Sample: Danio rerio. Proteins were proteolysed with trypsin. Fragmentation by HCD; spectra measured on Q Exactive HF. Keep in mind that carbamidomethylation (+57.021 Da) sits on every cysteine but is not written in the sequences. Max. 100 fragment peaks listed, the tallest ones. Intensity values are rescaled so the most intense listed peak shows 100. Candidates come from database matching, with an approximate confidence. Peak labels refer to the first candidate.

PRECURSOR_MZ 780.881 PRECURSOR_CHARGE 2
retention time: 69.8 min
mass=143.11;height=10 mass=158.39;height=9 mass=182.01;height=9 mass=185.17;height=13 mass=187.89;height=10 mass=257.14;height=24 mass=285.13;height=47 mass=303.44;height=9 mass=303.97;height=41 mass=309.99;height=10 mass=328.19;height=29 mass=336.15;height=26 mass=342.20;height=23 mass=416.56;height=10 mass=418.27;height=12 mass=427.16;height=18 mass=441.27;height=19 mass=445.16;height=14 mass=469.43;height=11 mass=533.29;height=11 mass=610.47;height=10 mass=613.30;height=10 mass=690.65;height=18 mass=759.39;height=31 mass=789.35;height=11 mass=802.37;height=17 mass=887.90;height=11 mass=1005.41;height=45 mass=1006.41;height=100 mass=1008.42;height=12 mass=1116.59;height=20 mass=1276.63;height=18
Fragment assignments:
257.14  a2
285.13  b2
418.27  y4
427.16  b3-H2O
445.16  b3
533.29  y5
759.39  y7
802.37  b6
1116.59  y10
1276.63  y11
Candidates, best first:
  HFCPFLPEN(deam)GITK, probability 85%
  other, probability 15%
Mods: deamidation on N9 | Theoretical neutral mass: 1559.7443 Da | Matched intensity: 32% | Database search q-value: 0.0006 | Source protein: G protein-coupled receptor kinase (grk1a, Q1XHM0) | Precursor neutral mass: 1559.747 Da | Order taken from the database: H1-F2, P4-L6, P7-E8, G10-K13